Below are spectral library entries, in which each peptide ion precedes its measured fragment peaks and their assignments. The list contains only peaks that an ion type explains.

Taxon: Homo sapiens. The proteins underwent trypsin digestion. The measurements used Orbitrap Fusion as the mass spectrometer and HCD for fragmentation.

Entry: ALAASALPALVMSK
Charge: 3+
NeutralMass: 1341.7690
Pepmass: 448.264
msms:
- [129.102, 29, "y(1)-H2O"]
- [147.112, 37, "y(1)"]
- [157.133, 60, "a(2)"]
- [185.128, 45, "b(2)"]
- [234.144, 33, "y(2)"]
- [256.164, 31, "b(3)"]
- [282.180, 100, "int. ALP"]
- [284.196, 25, "int. ALV"]
- [318.147, 21, "int. VMS"]
- [365.184, 51, "y(3)"]
- [373.218, 34, "y(7)++"]
- [381.249, 44, "int. PALV"]
- [396.225, 42, "b(5)-H2O"]
- [464.250, 32, "y(4)"]
- [577.327, 36, "y(5)"]
- [648.377, 48, "y(6)"]
- [745.423, 86, "y(7)"]
Confidence: very strong, 99%